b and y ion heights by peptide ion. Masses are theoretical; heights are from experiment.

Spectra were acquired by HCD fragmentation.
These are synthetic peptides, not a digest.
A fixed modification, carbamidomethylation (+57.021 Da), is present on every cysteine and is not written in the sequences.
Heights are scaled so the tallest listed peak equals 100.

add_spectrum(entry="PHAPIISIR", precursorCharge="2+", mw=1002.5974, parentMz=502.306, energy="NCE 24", peakList=[(175.119, 6, "y(1)+"), (235.119, 100, "b(2)+"), (306.156, 28, "b(3)+"), (375.235, 1, "y(3)+"), (453.780, 51, "y(8)++"), (488.319, 1, "y(4)+"), (516.293, 1, "b(5)+"), (601.403, 1, "y(5)+"), (629.377, 2, "b(6)+"), (698.456, 91, "y(6)+"), (769.493, 81, "y(7)+"), (829.493, 1, "b(8)+"), (906.552, 3, "y(8)+")])

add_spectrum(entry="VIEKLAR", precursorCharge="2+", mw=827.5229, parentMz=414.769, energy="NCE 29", peakList=[(175.119, 13, "y(1)+"), (213.160, 16, "b(2)+"), (244.171, 3, "y(4)++"), (246.156, 6, "y(2)+"), (308.692, 4, "y(5)++"), (342.202, 2, "b(3)+"), (359.240, 14, "y(3)+"), (365.235, 27, "y(6)++"), (487.335, 29, "y(4)+"), (616.378, 100, "y(5)+"), (729.462, 18, "y(6)+")])

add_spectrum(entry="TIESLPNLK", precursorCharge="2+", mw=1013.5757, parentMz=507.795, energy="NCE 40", peakList=[(147.113, 10, "y(1)+"), (215.139, 41, "b(2)+"), (236.150, 1, "y(4)++"), (260.197, 17, "y(2)+"), (344.182, 2, "b(3)+"), (374.240, 10, "y(3)+"), (431.214, 1, "b(4)+"), (471.293, 100, "y(4)+"), (584.377, 7, "y(5)+"), (671.409, 10, "y(6)+"), (800.451, 20, "y(7)+"), (913.535, 1, "y(8)+")])

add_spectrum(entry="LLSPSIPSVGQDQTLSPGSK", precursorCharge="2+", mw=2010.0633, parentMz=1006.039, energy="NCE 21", peakList=[(147.113, 3, "y(1)+"), (227.175, 4, "b(2)+"), (314.207, 4, "b(3)+"), (388.219, 24, "y(4)+"), (411.260, 3, "b(4)+"), (475.251, 13, "y(5)+"), (498.292, 11, "b(5)+"), (611.376, 52, "b(6)+"), (700.854, 11, "y(14)++"), (849.439, 57, "y(17)++"), (892.955, 34, "y(18)++"), (894.529, 5, "b(9)+"), (1117.548, 11, "y(11)+"), (1303.649, 3, "y(13)+"), (1400.702, 100, "y(14)+"), (1513.786, 3, "y(15)+"), (1536.827, 5, "b(15)+"), (1623.859, 4, "b(16)+")])

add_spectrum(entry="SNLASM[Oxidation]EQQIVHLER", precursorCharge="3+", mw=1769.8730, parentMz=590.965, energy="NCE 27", peakList=[(175.119, 13, "y(1)+"), (202.082, 79, "b(2)+"), (304.162, 7, "y(2)+"), (315.166, 32, "b(3)+"), (383.732, 3, "y(6)++"), (386.203, 6, "b(4)+"), (417.246, 8, "y(3)+"), (511.791, 3, "y(8)++"), (554.305, 24, "y(4)+"), (576.312, 12, "y(9)++"), (649.830, 19, "y(10)++"), (653.373, 17, "y(5)+"), (693.346, 100, "y(11)++"), (728.864, 92, "y(12)++"), (766.457, 9, "y(6)+"), (785.406, 42, "y(13)++"), (894.516, 7, "y(7)+")])

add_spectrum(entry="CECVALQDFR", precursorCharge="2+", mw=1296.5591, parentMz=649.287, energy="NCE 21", peakList=[(175.119, 5, "y(1)+"), (290.081, 47, "b(2)+"), (322.187, 26, "y(2)+"), (437.214, 27, "y(3)+"), (450.111, 45, "b(3)+"), (549.180, 48, "b(4)+"), (565.273, 40, "y(4)+"), (620.217, 23, "b(5)+"), (678.357, 53, "y(5)+"), (733.301, 21, "b(6)+"), (749.394, 100, "y(6)+"), (848.462, 32, "y(7)+"), (976.386, 14, "b(8)+"), (1008.493, 60, "y(8)+")])

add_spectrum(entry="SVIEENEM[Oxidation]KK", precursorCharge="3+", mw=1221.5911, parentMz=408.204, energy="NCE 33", peakList=[(147.113, 78, "y(1)+"), (187.108, 84, "b(2)+"), (275.208, 42, "y(2)+"), (333.168, 15, "y(5)++"), (397.689, 15, "y(6)++"), (422.243, 49, "y(3)+"), (462.211, 47, "y(7)++"), (518.753, 36, "y(8)++"), (551.286, 22, "y(4)+"), (665.329, 48, "y(5)+"), (794.371, 100, "y(6)+"), (923.414, 87, "y(7)+")])